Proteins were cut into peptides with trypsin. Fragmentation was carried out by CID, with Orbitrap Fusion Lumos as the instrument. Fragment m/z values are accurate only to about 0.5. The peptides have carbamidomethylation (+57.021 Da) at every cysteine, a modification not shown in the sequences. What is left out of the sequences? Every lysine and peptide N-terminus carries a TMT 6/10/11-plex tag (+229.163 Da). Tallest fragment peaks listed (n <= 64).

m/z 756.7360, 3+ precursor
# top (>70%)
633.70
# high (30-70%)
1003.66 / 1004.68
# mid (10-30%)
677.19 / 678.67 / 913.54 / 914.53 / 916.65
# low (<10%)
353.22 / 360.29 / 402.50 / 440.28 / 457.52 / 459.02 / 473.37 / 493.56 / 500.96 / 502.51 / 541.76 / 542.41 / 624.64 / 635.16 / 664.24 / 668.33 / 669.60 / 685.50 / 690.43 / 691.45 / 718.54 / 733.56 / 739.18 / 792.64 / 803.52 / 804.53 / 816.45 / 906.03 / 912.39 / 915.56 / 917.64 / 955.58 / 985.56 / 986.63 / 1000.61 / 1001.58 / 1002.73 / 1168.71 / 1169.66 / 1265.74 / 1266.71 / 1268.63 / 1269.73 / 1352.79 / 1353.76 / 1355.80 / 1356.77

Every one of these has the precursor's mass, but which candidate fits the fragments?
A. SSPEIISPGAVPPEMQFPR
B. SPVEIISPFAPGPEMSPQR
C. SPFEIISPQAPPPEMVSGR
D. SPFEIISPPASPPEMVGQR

Answer: D, SPFEIISPPASPPEMVGQR.

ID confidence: confident, 99%
Labelled peaks: 633.70 [y_12++], 1003.66 [b_7], 677.19 [y_13++], 678.67 [b_11++], 913.54 [y_8], 916.65 [b_6], 914.53 [y_8 13C], 502.51 [b_7++], 917.64 [b_6 13C], 457.52 [y_8++], 803.52 [b_5], 1265.74 [y_12], 690.43 [b_4], 1168.71 [y_11], 804.53 [b_5 13C], 635.16 [b_10++], 1169.66 [y_11 13C], 733.56 [y_14++], 1000.61 [y_9], 1355.80 [b_11], 1001.58 [y_9 13C]